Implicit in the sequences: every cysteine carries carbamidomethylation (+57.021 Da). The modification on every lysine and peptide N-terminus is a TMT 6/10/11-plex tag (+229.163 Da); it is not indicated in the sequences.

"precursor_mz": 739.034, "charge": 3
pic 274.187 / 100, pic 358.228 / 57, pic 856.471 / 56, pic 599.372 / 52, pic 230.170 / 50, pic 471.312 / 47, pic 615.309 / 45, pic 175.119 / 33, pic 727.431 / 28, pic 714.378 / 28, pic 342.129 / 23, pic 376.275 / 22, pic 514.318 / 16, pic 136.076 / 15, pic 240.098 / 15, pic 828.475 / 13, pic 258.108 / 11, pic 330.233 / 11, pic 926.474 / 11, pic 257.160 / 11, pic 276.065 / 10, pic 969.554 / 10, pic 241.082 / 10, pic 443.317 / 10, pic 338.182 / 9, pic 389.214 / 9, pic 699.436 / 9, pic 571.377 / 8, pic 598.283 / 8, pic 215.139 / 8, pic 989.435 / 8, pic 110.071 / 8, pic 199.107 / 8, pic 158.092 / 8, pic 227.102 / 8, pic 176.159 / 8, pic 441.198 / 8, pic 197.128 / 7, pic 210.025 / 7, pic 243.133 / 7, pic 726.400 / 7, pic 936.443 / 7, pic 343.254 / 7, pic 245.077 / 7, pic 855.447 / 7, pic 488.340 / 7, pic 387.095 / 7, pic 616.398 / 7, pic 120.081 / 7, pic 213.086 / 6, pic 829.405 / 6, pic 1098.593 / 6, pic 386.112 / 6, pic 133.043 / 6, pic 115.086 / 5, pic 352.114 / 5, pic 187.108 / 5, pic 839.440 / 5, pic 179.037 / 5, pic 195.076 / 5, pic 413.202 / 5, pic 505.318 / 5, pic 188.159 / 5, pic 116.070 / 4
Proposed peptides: {"QIQQELEQCDVPEDVR": "99%"}
Backbone bonds with an ion: 14 of 15
Order taken from the database: P12-E13
Labelled peaks: y2 = 274.187 | b1 = 358.228 | b5 = 856.471 | b3 = 599.372 | tag ion = 230.170 | b2 = 471.312 | y5 = 615.309 | y1 = 175.119 | b4 = 727.431 | y6 = 714.378 | int PED = 342.129 | int QE-H2O = 240.098 | a5 = 828.475 | int QE = 258.108 | a1 = 330.233 | y2-NH3 = 257.160 | int CD = 276.065 | b6 = 969.554 | a2 = 443.317 | y3 = 389.214 | a4 = 699.436 | a3 = 571.377 | y5-NH3 = 598.283 | int EL-CO = 215.139 | y8 = 989.435 | int PE-CO = 199.107 | y1-NH3 = 158.092 | int PE = 227.102 | int DVPE = 441.198 | int VP = 197.128 | int EL = 243.133 | int ED = 245.077 | y7 = 829.405 | b7 = 1098.593 | imm C(cam) = 133.043 | b5-NH3 = 839.440

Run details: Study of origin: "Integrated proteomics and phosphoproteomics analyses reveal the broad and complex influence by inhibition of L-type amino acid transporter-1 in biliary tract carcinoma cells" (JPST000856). This sample is of Homo sapiens origin. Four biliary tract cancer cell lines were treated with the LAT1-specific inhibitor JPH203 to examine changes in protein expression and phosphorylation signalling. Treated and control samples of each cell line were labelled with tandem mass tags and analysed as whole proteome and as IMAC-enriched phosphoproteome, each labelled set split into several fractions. Conditions of this sample: strain: KKU-213; material: biliary tract cancer cells; extract: whole proteome. The digest was prepared with trypsin. Spectrometer: Q Exactive.